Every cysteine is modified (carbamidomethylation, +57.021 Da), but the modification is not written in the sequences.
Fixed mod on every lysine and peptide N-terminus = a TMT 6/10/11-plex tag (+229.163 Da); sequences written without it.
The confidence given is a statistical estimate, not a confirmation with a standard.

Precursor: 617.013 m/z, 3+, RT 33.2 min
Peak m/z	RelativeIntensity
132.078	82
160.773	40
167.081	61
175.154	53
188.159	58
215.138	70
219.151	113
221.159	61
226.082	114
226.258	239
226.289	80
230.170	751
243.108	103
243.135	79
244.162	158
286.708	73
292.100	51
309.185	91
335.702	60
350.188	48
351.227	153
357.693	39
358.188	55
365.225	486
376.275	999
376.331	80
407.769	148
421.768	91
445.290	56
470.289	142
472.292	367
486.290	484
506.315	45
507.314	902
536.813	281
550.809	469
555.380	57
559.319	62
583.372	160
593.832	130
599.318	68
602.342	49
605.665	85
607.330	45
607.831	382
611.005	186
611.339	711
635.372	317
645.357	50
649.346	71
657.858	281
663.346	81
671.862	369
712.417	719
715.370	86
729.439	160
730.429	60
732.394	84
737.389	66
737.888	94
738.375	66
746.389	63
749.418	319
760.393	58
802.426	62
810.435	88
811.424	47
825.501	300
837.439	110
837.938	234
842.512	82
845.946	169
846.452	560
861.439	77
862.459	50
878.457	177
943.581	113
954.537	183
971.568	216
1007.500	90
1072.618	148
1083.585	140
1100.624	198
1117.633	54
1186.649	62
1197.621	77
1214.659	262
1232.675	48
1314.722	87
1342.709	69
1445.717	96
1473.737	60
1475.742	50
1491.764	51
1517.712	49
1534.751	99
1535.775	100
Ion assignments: 376.275 -> y1; 507.314 -> y2; 635.372 -> y3; 749.418 -> y4; 878.457 -> y5; 1007.500 -> y6; 244.162 -> b2^2+; 729.439 -> b4; 365.225 -> b4^2+; 421.768 -> b5^2+; 971.568 -> b6; 486.290 -> b6^2+; 1100.624 -> b7; 550.809 -> b7^2+; 1214.659 -> b8; 607.831 -> b8^2+; 1342.709 -> b9; 671.862 -> b9^2+; 1473.737 -> b10; 737.389 -> b10^2+; 732.394 -> y4-NH3; 861.439 -> y5-NH3; 470.289 -> b2-NH3; 583.372 -> b3-NH3; 712.417 -> b4-NH3; 825.501 -> b5-NH3; 954.537 -> b6-NH3; 1083.585 -> b7-NH3; 1197.621 -> b8-NH3; 599.318 -> b8-NH3^2+; 663.346 -> b9-NH3^2+; 943.581 -> a6; 1072.618 -> a7; 1314.722 -> a9; 611.005 -> precursor-H2O^3+; 611.339 -> precursor-NH3^3+; 215.138 -> internal-LE-CO; 243.108 -> internal-NQ; 243.135 -> internal-LE; 230.170 -> intact tag; 737.888 -> b10^2+ M+1
Best candidate: TRLELEENQMK, probability 99%
Mods: only the fixed ones; Chemical formula: C73[13C]8H139N19[15N]2O25S; Calculated monoisotopic mass: 1848.0181 Da; Intensity explained: 65%; Taxon: Homo sapiens; Measured neutral mass: 1848.017 Da

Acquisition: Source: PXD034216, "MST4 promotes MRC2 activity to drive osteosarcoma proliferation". The sample was taken from Homo sapiens. Cleavage enzyme: trypsin. Recorded with HCD fragmentation (instrument: Orbitrap Fusion).